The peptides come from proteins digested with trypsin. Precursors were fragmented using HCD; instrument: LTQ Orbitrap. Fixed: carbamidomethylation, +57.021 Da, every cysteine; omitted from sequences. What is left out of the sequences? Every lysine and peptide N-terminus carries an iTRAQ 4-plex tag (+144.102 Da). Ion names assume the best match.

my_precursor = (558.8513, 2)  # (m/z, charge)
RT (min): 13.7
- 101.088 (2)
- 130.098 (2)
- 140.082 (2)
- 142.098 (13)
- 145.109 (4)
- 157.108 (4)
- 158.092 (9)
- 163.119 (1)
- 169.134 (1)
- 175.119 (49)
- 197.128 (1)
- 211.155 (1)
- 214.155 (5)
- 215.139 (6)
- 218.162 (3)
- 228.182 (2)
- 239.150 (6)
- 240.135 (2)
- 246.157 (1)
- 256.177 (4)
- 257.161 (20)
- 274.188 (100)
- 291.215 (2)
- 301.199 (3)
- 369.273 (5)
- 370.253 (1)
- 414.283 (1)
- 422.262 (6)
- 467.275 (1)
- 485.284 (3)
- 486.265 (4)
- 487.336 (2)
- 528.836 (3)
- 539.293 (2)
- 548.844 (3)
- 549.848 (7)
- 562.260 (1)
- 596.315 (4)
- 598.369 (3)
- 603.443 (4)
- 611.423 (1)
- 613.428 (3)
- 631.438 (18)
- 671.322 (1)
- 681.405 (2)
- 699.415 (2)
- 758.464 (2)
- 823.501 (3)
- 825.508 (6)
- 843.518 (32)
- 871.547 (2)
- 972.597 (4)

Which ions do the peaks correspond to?
y2+ = 274.188, y1+ = 175.119, b5+ = 843.518, y2-NH3+ = 257.161, b3+ = 631.438, y1-NH3+ = 158.092, precursor-H2O++ = 549.848, b5-H2O+ = 825.508, b5++ = 422.262, y1-H2O+ = 157.108, y4+ = 486.265, whole tag = 145.109, a3+ = 603.443, y2-H2O+ = 256.177, int(KPD) = 485.284, int(IKPD) = 598.369, a1+ = 218.162, b3-H2O+ = 613.428, y5+ = 758.464, y6+ = 871.547, b1+ = 246.157

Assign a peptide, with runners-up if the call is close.
1. TIKPDVR 99%

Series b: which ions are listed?
b1, b3 and b5.

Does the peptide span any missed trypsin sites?
Missed cleavages: none.

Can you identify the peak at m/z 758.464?
m/z 758.464 = y5+; the last 5 residues (KPDVR), charge 1+.

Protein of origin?
Fibronectin (FN1, P02751), residues 1951 to 1957.